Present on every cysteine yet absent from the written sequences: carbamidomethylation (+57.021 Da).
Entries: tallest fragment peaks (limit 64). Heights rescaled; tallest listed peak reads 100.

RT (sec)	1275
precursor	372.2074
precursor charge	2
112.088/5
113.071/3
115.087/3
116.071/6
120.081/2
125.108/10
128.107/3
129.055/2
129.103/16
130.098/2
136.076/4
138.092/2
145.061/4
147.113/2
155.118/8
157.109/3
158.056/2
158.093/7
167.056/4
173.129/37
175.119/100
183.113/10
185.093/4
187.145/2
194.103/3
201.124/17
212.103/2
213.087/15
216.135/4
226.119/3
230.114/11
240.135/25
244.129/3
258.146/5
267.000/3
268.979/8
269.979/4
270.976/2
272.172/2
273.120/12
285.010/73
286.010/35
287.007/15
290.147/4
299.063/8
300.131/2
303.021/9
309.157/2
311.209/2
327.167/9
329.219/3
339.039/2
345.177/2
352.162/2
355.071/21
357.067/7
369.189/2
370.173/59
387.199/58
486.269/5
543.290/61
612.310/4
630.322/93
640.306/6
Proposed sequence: LSGVPDR - 0.99
Error: +3.9 ppm
Intensity explained: 64%
Bond coverage: 6 of 6
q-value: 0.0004
Species: Equus caballus
Order taken from the database: none
Assigned peaks: 175.119: y1+; 290.147: y2+; 387.199: y3+; 486.269: y4+; 543.290: y5+; 630.322: y6+; 201.124: b2+; 258.146: b3+; 157.109: y1-H2O+; 158.093: y1-NH3+; 273.120: y2-NH3+; 369.189: y3-H2O+; 370.173: y3-NH3+; 612.310: y6-H2O+; 183.113: b2-H2O+; 240.135: b3-H2O+; 173.129: a2+; 145.061: SG internal; 185.093: PD-CO internal; 213.087: PD internal; 226.119: SGV-H2O internal; 244.129: SGV internal; 112.088: R-NH3 immonium

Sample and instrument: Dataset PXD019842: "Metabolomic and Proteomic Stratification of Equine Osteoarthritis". This one is from Equus caballus. Experimental condition: material: synovial fluid; extract: native (no depletion). Digested with trypsin. Spectra from Q Exactive.